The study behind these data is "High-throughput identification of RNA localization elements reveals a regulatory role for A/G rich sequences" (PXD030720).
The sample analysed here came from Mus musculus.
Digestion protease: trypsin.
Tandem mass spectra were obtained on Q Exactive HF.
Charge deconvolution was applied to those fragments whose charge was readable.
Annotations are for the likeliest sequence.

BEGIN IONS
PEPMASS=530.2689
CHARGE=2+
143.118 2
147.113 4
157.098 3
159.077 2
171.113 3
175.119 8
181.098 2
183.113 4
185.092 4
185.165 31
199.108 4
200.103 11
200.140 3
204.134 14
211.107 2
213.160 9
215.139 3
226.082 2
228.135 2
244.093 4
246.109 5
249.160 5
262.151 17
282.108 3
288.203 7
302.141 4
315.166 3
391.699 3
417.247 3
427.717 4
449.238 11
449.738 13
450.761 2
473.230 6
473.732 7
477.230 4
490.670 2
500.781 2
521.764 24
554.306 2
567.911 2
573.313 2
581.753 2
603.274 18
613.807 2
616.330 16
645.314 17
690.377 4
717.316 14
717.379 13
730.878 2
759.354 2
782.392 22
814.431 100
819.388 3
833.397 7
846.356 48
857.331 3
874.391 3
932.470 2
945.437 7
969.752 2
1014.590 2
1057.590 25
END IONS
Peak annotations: y1 147.113, y2 204.134, y6 616.330, y7 717.379, y8 814.431, b3 246.109, y3-18 315.166, y9-18^2 449.238
Top hit: SGTPTSPVEGK
Match confidence: 99%
Modified residues: none; Molecular formula: C44H74N12O18; Monoisotopic mass: 1058.5244 Da; Mass error: -1.1 ppm; Share of listed intensity explained: 30%; Bond coverage: 5 of 10; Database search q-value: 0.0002; From protein: Ribosomal RNA processing protein 1 homolog B (Rrp1b, Q91YK2); Observed mass: 1058.523 Da; Order not shown by the fragments: S1-T3, S6-E9